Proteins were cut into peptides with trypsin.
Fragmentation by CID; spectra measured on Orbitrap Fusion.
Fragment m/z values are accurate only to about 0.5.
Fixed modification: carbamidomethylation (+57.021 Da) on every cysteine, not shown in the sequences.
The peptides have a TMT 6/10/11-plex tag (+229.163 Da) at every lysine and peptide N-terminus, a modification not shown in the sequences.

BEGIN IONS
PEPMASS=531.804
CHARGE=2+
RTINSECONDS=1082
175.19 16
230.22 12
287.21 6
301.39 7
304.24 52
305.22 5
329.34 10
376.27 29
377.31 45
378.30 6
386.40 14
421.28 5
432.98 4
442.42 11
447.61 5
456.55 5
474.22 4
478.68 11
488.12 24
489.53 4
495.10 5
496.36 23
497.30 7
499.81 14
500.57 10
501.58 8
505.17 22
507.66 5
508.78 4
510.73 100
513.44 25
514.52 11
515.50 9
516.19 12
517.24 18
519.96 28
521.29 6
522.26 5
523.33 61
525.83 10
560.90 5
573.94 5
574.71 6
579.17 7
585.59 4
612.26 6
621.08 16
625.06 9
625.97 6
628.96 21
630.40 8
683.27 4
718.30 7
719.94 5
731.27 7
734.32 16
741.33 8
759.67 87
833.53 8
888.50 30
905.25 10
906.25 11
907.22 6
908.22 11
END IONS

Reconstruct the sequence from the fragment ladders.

From precursor m/z 531.804 and charge 2+, the neutral mass comes to 1061.593 Da.

y fragments, read from the C-terminus, starting with one water and one proton (19.018):
y1 175.19: +156.17 = R
y2 304.24: +129.05 = E
y(n) 734.32: +430.08 = an unassigned stretch
The gap from the last y ion to the whole peptide (MH+) is 328.28, which corresponds to V with the terminal +229.16

b-ion ladder, read starting at the N-terminus, from a single proton (1.007):
b1 329.34: +328.33 = V with the terminal +229.16
b2 442.42: +113.08 = L/I
b4 630.40: +187.98 = perhaps G + M, or S + T (order unknown)
b5 759.67: +129.27 = E
b6 888.50: +128.83 = E
Whole peptide (MH+, less water) minus the last b ion: 156.09 = R

Reading, N- to C-terminus: VL(187.98 Da)EER (unresolved stretches are given as masses). L = Leu or Ile.

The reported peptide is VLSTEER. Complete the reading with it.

ST accounts for the 187.98 gap (calc. 188.080).
Calculated mass 1061.592 Da; observed 1061.593 Da.

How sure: 90%
Labelled peaks:
y1 175.19
y2-NH3 287.21
a1 301.39
y2 304.24
b1 329.34
b2 442.42
y4-NH3 517.24
b4 630.40
y6 734.32
b5 759.67
b6 888.50